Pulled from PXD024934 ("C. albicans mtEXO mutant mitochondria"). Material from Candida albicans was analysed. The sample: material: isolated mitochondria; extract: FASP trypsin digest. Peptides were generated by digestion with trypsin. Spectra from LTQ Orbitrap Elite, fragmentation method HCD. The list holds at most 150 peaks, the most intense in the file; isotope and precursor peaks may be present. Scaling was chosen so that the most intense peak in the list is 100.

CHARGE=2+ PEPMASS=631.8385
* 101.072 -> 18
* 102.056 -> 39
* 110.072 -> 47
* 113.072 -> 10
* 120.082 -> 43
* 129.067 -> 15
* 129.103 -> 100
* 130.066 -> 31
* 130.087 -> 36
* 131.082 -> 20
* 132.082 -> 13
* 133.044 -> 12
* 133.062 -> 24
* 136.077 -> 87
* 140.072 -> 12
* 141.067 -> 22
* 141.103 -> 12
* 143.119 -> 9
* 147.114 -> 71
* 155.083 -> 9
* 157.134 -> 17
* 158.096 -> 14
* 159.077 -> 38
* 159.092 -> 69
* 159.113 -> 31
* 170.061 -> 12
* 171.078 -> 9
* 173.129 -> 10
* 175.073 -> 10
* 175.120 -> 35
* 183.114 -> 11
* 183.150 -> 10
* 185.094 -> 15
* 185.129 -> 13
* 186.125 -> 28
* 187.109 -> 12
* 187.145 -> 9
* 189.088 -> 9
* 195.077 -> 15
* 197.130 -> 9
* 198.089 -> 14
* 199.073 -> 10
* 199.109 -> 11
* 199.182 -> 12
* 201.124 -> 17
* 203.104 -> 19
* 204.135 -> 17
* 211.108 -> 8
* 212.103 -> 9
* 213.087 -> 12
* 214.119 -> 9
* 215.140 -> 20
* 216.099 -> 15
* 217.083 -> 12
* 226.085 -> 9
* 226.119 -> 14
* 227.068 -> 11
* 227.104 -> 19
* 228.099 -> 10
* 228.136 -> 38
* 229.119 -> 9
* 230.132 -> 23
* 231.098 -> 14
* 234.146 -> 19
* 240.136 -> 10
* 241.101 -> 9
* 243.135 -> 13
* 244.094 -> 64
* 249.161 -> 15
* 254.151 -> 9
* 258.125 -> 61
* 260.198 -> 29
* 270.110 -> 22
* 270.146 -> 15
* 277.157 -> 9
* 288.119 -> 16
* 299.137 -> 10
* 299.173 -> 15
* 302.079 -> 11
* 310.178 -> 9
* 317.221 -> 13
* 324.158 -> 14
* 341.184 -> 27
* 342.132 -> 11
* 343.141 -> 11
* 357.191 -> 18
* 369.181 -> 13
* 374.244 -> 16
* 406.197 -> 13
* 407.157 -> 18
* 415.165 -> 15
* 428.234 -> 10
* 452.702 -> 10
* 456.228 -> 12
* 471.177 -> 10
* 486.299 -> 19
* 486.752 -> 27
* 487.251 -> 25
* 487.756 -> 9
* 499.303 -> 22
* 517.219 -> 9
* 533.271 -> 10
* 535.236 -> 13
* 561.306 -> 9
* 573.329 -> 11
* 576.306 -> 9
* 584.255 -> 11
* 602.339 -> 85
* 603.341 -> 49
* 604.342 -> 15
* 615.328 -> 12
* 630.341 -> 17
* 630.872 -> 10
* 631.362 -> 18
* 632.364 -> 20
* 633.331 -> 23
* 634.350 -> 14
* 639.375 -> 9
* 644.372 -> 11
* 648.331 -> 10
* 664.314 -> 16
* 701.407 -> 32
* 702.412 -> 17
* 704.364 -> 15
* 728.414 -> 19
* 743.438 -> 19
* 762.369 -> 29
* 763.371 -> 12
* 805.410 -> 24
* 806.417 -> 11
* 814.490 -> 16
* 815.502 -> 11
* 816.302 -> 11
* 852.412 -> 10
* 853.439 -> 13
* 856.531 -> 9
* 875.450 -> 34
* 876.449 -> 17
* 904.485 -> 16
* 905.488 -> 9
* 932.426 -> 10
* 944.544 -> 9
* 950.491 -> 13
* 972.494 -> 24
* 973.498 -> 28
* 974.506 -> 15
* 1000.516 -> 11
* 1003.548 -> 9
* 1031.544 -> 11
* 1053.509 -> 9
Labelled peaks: 129.103 y1-H2O+ | 136.077 imm Y | 147.114 y1+ | 244.094 b2+ | 102.056 imm E | 130.087 y1-NH3+ | 260.198 y2+ | 743.438 y7+ | 486.299 y4+ | 101.072 imm Q | 407.157 b3+ | 216.099 a2+ | 227.068 b2-NH3+ | 573.329 y5+ | 644.372 y6+ | 226.085 b2-H2O+ | 856.531 y8+
Interpretation: DQYIVASPELK
Confidence in the match: almost certain, 99%
PTMs: none
Elemental formula: C57H91N13O19
Monoisotopic mass: 1261.6554 Da
Explained intensity: 20%
Order not fixed by the main ion series: D1-Q2, P8-E9